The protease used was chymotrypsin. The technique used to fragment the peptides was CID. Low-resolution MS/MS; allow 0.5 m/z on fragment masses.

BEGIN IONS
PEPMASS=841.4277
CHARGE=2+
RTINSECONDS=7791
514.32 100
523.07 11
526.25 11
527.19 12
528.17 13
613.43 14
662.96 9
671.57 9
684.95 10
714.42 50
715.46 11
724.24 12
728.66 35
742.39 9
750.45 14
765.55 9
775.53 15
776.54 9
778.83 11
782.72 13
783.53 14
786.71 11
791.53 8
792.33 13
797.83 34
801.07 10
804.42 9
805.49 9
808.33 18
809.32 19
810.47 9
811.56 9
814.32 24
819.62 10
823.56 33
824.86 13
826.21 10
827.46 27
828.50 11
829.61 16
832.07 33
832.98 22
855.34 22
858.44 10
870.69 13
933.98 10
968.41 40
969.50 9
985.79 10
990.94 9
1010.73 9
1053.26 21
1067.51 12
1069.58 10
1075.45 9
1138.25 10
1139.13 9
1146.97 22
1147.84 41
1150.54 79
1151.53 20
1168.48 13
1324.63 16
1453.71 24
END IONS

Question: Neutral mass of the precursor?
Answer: With 1.00728 as the proton mass, (m/z − 1.00728) × 2 = 1680.841 Da.

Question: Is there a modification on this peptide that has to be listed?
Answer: Yes, specifically cyclisation to pyroglutamate on the N-terminus.

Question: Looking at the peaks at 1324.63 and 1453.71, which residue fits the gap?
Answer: Peak-to-peak difference 129.08; matches glutamate (E), residue mass 129.04.

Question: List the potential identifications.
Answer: [-17.0265]-QMDPETGLITVREPL, 99%

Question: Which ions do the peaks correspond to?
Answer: y4 (514.32), y5 (613.43), y12++ or b12++ (662.96), y6 (714.42), y6 M+1 (715.46), b7-H2O (724.24), b7 (742.39), y7 (827.46), y7 M+1 (828.50), prec-H2O++ (832.07), b8 (855.34), b9 (968.41), b9 M+1 (969.50), b10 (1069.58), b11-H2O (1150.54), b11 (1168.48), b12 (1324.63), b13 (1453.71)

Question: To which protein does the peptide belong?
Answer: Protocadherin Fat 4 (FAT4, Q6V0I7), residues 297 to 311.

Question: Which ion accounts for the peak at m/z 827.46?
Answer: At m/z 827.46 the ion is y7, which denotes the last 7 residues (ITVREPL), charge 1+.

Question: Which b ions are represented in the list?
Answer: b7, b8, b9, b10, b11, b12 and b13.